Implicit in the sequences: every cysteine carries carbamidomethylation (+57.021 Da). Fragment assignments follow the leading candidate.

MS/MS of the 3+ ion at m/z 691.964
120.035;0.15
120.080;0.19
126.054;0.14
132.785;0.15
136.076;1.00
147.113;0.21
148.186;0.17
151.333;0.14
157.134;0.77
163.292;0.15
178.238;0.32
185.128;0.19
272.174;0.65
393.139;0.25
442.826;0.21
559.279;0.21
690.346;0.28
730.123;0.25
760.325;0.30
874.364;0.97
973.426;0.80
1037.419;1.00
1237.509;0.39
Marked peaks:
- 147.113: y1 +K
- 874.364: y7
- 1037.419: y8 +Y
- 1237.509: y10 +AE
- 185.128: b2 +LA
- 690.346: b7
- 973.426: y8-CH4SO
- 157.134: a2
- 393.139: int(YDN)
- 136.076: immonium Y
Candidate peptides:
* LAGGYDLM(+15.99)AEYDNM(+15.99)YSTK [probable, 90%]
Modified residues: oxidation on M8 and oxidation on M14
Formula: C89H132N20O33S2
Monoisotopic mass: 2072.8707 Da
Matched intensity: 66%
Bond coverage: 6 of 17
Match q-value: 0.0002
Protein: Antichymotrypsin-2-like isoform X1 (LOC113492637, A0A7E5VCJ0)
Species: Trichoplusia ni
Order not fixed by the main ion series: L1-A2, G3-L7, A9-E10, D12-T17

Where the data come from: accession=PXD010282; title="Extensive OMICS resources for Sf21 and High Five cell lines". Organisms in this study: Spodoptera frugiperda and Trichoplusia ni. Protease used: trypsin. These are deconvoluted peaks, so an ion of higher charge, the precursor included, can appear at its 1+ m/z.